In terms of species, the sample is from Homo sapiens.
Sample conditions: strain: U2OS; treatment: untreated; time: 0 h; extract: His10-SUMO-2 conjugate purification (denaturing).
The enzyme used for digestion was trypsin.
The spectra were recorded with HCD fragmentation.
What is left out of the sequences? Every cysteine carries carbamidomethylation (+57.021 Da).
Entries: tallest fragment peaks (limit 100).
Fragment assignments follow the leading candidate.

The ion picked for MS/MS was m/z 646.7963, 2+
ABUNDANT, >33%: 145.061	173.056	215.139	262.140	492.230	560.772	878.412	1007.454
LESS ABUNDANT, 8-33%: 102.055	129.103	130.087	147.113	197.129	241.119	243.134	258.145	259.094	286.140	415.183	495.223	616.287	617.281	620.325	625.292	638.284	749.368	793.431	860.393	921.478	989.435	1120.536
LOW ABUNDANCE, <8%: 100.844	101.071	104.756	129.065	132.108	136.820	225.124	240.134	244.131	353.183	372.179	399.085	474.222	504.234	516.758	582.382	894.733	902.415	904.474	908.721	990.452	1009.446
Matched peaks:
147.113  y(1) +K
262.140  y(2) +D
492.230  y(4) +TE
620.325  y(5) +K
749.368  y(6) +E
878.412  y(7) +E
1007.454  y(8) +E
504.234  y(8)^2+
1120.536  y(9) +I
560.772  y(9)^2+
173.056  b(1) +(+43.01)-E
286.140  b(2) +I
415.183  b(3) +E
902.415  b(7)
129.103  y(1)-H2O
130.087  y(1)-NH3
244.131  y(2)-H2O
474.222  y(4)-H2O
860.393  y(7)-H2O
989.435  y(8)-H2O
495.223  y(8)-H2O^2+
145.061  a(1)
258.145  a(2)
638.284  precursor-NH3^2+
215.139  int(IE-CO)
225.124  int(IE-H2O)
243.134  int(IE)
259.094  int(EE)
372.179  int(IEE)
102.055  imm. E
Top hit: (+43.01)-EIEEEKTEDK (near certain, 99%)
Modified residues: carbamylation on the N-terminus
Formula: C52H85N13O25
Calculated monoisotopic mass: 1291.5780 Da
Matched intensity: 81%
From protein: AT-rich interactive domain-containing protein 4A (ARID4A, P29374)
Protein positions: 483-492
Species: Homo sapiens
Precursor neutral mass: 1291.578 Da
Residues the ladder does not order: none